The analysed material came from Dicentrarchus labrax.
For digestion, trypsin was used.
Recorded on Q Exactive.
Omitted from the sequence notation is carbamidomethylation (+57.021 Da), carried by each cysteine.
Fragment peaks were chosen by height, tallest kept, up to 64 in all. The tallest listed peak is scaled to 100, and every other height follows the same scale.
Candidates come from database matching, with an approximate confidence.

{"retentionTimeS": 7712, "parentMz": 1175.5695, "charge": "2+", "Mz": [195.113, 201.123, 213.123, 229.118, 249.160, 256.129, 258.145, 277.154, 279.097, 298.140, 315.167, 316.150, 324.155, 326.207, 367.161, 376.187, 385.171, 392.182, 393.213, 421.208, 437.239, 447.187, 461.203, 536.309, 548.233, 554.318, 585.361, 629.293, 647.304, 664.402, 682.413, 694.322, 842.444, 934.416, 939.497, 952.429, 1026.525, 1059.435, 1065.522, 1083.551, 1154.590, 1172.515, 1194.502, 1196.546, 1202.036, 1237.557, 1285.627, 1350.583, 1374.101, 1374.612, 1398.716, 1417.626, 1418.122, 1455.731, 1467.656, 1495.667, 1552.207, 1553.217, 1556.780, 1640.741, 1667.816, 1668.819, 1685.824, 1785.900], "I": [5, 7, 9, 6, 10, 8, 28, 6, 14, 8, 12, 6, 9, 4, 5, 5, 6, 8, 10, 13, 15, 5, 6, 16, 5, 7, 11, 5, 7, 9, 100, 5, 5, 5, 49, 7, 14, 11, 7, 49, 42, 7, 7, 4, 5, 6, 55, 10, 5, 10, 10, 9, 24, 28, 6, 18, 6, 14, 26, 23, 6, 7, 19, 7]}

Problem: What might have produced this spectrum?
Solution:
1) YDLSSVETGIMAGSPCPPELVK: near certain

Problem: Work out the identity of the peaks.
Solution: 195.113 is int. PP | 201.123 is int. LS | 229.118 is int. DL | 279.097 is b(2) | 298.140 is int. DLS-H2O | 316.150 is int. DLS | 324.155 is int. PPE | 392.182 is b(3) | 437.239 is int. PPEL | 461.203 is b(4)-H2O | 536.309 is int. PPELV | 548.233 is b(5)-H2O | 585.361 is y(5) | 647.304 is b(6)-H2O | 664.402 is y(6)-H2O | 682.413 is y(6) | 694.322 is int. PCPPEL | 842.444 is y(7) | 934.416 is b(9)-H2O | 939.497 is y(8) | 952.429 is b(9) | 1026.525 is y(9) | 1083.551 is y(10) | 1154.590 is y(11) | 1196.546 is b(11) | 1285.627 is y(12) | 1398.716 is y(13) | 1455.731 is y(14) | 1556.780 is y(15) | 1667.816 is y(16)-H2O | 1668.819 is y(16)-H2O iso1 | 1685.824 is y(16)

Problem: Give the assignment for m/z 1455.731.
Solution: m/z 1455.731: y(14), the last 14 residues (GIMAGSPCPPELVK), charge 1+.

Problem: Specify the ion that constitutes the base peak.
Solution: That peak, m/z 682.413, is y(6): the last 6 residues (PPELVK), charge 1+.

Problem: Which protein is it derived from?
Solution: Medium-chain acyl-CoA ligase ACSF2, mitochondrial (acsf2, A0A8C4DG55), residues 366 to 387.

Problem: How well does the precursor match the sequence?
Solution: The mass error is +0.5 ppm, as the calculated m/z is 1175.5689.